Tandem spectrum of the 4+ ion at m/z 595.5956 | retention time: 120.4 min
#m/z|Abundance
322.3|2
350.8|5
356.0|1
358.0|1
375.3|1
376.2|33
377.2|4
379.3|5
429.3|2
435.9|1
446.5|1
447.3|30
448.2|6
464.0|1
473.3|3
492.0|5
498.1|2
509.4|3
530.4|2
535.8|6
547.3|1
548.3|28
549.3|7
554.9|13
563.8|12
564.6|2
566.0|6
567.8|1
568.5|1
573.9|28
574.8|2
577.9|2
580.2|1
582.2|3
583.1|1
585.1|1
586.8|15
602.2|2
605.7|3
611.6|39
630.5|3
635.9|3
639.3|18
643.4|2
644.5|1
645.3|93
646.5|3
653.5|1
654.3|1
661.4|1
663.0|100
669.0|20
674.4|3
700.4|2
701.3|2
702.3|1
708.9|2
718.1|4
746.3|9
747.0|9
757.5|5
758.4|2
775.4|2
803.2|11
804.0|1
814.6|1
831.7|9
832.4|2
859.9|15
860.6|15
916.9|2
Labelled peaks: y1 = 376.2 | y2 = 447.3 | y3 = 548.3 | b7^2+ = 509.4 | b8^2+ = 566.0 | b10^2+ = 674.4 | b11^2+ = 718.1 | b12^2+ = 746.3 | b13^2+ = 803.2 | b14^2+ = 831.7 | b14^3+ = 554.9 | b15^2+ = 859.9 | b15^3+ = 573.9 | b16^3+ = 611.6 | b17^3+ = 645.3 | b18^3+ = 669.0 | y2-H2O = 429.3 | y5-H2O = 700.4 | y6-H2O = 757.5 | y1 iso1 = 377.2 | y2 iso1 = 448.2 | y3 iso1 = 549.3 | y6-H2O iso1 = 758.4
Possible peptides:
1. (+229.16)-HRPQVAVIC(+57.02)GSGLGGLTAK(+229.16), probability 0.99
Molecular formula: C98[13C]8H181N29[15N]2O28S; Measured neutral mass: 2378.353 Da; Order not shown by the fragments: H1-V7, C9-G10

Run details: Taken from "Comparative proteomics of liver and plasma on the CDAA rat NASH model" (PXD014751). Sample source (organism): Rattus norvegicus. Sample details: strain: Han Wistar (RjHan:WI); time: 12 weeks on diet; diet: CDAA and CSAA animals mixed in one TMT plex. Peptides were generated by digestion with trypsin. The mass spectrometer used was Orbitrap Fusion Lumos, with CID as the fragmentation method. Fragments were measured at unit resolution, so match them within 0.5 m/z.